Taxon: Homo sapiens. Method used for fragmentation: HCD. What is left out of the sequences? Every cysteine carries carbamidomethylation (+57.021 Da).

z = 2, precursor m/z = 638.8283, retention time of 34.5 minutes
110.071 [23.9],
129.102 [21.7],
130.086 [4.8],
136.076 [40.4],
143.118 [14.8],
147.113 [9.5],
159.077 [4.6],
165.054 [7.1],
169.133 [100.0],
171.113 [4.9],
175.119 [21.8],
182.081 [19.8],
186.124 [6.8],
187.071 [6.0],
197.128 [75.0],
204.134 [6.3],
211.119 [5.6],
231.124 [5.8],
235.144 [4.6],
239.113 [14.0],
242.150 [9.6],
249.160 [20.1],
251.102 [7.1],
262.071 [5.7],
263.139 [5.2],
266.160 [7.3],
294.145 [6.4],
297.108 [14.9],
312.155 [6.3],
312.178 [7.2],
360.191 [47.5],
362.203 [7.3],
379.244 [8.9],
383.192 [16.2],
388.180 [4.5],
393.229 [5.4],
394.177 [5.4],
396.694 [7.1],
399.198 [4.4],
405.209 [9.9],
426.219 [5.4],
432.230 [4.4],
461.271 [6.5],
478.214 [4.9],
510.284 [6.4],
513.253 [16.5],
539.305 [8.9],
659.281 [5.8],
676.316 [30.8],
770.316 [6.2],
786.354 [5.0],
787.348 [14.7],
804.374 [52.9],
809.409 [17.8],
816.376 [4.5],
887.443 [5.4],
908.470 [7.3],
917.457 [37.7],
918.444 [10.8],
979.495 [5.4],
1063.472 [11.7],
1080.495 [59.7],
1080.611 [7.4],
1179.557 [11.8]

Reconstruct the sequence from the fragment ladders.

With m/z 638.8283 and charge 2+, the precursor has a neutral mass of 1275.642 Da.

y series, read from the C-terminus, starting from water plus a proton (19.018):
y1 175.119: +156.101 = R
y2 312.178: +137.059 = H
y3 426.219: +114.041 = N
y4 513.253: +87.034 = S
y5 676.316: +163.063 = Y
y6 804.374: +128.058 = Q
y7 917.457: +113.083 = L/I
Intact peptide (MH+) less the final y ion: 359.19 = a gap that this step does not resolve

From the N-terminus, the b series, with one proton (1.007) as its origin:
b2 197.128: +196.121 = a gap that could be P + V
b3 360.191: +163.063 = Y

Combined: <gap 196.121>YLQYSNHR. These steps give only the mass of each gap. Mass does not tell L from I, so L stands for either.

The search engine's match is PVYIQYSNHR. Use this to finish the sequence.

PV accounts for the 196.121 gap (calc. 196.121).
Whole peptide: calculated 1275.636 Da, measured 1275.642.

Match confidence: 99%
Identified fragments: imm(H) = 110.071 | imm(Y) = 136.076 | a2 = 169.133 | y1 = 175.119 | b2 = 197.128 | internal VY-CO = 235.144 | internal IQ = 242.150 | internal YS = 251.102 | internal VY = 263.139 | y2 = 312.178 | b3 = 360.191 | y6-NH3 2+ = 394.177 | y3 = 426.219 | y4 = 513.253 | y5 = 676.316 | y6-NH3 = 787.348 | y6 = 804.374 | y7 = 917.457